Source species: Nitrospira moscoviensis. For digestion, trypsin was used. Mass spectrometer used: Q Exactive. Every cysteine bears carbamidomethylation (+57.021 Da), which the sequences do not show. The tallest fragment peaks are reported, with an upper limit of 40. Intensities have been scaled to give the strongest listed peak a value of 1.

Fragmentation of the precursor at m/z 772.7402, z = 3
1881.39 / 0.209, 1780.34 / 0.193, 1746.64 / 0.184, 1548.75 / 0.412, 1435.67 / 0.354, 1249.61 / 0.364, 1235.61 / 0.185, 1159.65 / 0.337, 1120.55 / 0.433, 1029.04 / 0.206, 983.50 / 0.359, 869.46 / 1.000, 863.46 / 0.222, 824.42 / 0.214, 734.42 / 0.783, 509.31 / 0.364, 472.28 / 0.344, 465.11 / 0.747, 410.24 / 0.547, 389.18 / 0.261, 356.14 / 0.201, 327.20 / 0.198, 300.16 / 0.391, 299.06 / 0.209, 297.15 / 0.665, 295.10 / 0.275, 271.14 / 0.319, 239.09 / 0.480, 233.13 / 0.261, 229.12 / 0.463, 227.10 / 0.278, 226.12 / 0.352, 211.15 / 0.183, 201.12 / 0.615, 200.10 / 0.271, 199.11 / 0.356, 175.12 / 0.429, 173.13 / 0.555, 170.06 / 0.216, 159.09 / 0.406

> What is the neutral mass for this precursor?
2315.199 Da, i.e. (m/z − 1.00728) × 3.

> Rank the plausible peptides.
MKPGAALVIWEHNPWNPVTR, probability 99%

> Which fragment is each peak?
869.46  y7
297.15  int PGAA
410.24  int PGAAL
1120.55  y9
175.12  y1
1548.75  y12
159.09  imm W
509.31  int PGAALV
1249.61  y10
983.50  y8
1435.67  y11
226.12  int PGA
472.28  y4
200.10  int GAA
824.42  y13^2+
1029.04  y18^2+

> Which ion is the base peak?
At m/z 869.46: y7, corresponding to the last 7 residues (PWNPVTR), charge 1+.

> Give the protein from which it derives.
Putative SAM-dependent methyltransferase (NITMOv2_3376, A0A0K2GFN0), residues 146 to 165.

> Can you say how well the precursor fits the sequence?
The m/z calculates to 772.7405, so the error is -0.4 ppm.